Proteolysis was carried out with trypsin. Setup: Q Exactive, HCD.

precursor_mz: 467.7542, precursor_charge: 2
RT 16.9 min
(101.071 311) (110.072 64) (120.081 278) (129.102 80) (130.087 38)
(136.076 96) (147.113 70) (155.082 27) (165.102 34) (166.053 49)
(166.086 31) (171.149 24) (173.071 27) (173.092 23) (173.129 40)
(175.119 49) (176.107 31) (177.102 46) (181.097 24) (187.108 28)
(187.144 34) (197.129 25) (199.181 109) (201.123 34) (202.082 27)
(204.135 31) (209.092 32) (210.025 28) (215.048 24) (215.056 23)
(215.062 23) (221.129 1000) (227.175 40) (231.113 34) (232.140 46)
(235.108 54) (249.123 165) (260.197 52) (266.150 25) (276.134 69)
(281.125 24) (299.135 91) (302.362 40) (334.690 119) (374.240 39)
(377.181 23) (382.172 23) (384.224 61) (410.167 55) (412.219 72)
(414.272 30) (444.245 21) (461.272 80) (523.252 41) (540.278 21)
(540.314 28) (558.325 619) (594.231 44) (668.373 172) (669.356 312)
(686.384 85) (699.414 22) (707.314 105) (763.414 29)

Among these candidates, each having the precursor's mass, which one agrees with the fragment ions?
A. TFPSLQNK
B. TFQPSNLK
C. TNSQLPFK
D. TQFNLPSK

TFQPSNLK, labeled B.

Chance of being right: 0.99
Ion assignments: 221.129 a2 | 558.325 y5 | 669.356 y6-NH3 | 101.071 immonium Q | 120.081 immonium F | 668.373 y6-H2O | 249.123 b2 | 334.690 y6-H2O++ | 299.135 internal PSN | 686.384 y6 | 129.102 y1-H2O | 461.272 y4 | 412.219 internal PSNL | 147.113 y1 | 276.134 internal FQ | 260.197 y2 | 374.240 y3 | 130.087 y1-NH3 | 231.113 b2-H2O | 540.314 y5-H2O | 202.082 internal SN | 281.125 internal PSN-H2O | 377.181 b3 | 444.245 y4-NH3